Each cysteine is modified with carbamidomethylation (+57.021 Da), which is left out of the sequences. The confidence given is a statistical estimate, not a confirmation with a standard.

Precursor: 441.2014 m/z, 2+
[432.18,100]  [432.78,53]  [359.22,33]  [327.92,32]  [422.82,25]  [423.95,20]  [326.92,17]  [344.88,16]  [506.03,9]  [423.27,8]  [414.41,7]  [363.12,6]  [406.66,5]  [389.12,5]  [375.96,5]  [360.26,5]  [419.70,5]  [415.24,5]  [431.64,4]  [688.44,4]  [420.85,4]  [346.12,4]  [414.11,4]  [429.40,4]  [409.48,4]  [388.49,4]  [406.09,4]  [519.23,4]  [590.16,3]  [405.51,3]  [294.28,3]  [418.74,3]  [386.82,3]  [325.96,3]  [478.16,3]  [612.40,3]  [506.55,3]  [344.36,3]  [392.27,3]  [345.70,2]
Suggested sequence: QYACPSR
Probability correct: 85%
Also possible: something else - 15%
Mods: only the fixed ones | Molecular formula: C36H56N12O12S | Theoretical neutral mass: 880.3861 Da | Error: +2.4 ppm | Matched intensity: 36% | Backbone bonds with an ion: 2 of 6 | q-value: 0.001 | Neutral mass: 880.388 Da | Stretches of unproven order: Q1-A3, P5-R7
Peak assignments: 359.22 y3, 360.26 y3+i, 363.12 b3, 432.18 p-18^2, 506.03 b4-17, 519.23 y4

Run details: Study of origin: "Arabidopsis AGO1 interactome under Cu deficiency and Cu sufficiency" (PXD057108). Sample: Arabidopsis thaliana. Conditions of this sample: strain: Col-0; material: seedlings; time: 12 days growth; extract: Strep-Tactin affinity purification of TST-AGO1 complexes. The sample was digested using trypsin. Mass spectrometer: Orbitrap Fusion. Fragmentation method: CID. Fragments were measured at unit resolution, so match them within 0.5 m/z.